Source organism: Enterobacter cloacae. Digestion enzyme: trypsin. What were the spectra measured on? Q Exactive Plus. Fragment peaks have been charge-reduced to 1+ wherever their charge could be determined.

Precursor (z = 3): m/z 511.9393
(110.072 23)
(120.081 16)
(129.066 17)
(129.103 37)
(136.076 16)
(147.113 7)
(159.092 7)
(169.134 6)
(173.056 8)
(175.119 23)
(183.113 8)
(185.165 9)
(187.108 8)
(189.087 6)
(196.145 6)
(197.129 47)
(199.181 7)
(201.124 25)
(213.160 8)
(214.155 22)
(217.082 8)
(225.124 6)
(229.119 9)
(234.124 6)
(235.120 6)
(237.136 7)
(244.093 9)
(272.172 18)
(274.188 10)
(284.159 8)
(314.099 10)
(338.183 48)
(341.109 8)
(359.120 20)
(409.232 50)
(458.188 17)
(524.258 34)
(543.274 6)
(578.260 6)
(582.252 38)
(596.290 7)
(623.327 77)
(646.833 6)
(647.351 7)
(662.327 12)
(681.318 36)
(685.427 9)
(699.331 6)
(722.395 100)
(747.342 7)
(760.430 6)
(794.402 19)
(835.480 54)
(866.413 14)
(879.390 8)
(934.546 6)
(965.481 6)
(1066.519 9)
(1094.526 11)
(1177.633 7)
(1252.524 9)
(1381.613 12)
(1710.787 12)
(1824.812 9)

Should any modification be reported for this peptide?
No modifications to list.

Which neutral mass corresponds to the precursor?
It comes to 1532.796 Da, via (m/z − 1.00728) × 3.

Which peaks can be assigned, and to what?
m/z 175.119: y1 +R
m/z 272.172: y2 +P
m/z 409.232: y3 +H
m/z 524.258: y4 +D
m/z 623.327: y5 +V
m/z 722.395: y6 +V
m/z 835.480: y7 +I
m/z 934.546: y8 +V
m/z 1177.633: y11 +GAD
m/z 646.833: y12++ +D
m/z 699.331: b7
m/z 225.124: b2-NH3
m/z 582.252: b6-H2O
m/z 681.318: b7-H2O
m/z 794.402: b8-H2O
m/z 214.155: a2
m/z 129.066: int. GA
m/z 173.056: int. DG
m/z 185.165: int. VI-CO
m/z 201.124: int. ID-CO
m/z 213.160: int. VI
m/z 229.119: int. ID
m/z 235.120: int. HP
m/z 244.093: int. DGA
m/z 359.120: int. DGAD
m/z 110.072: imm(H)

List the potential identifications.
QIDGADVIVVDHPR
Estimated confidence: 0.99
Lower-ranked matches: none in contention

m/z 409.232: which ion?
The m/z 409.232 peak is y3, meaning the last 3 residues (HPR), charge 1+.

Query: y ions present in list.
y1, y2, y3, y4, y5, y6, y7, y8, y11 and y12.

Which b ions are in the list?
b7.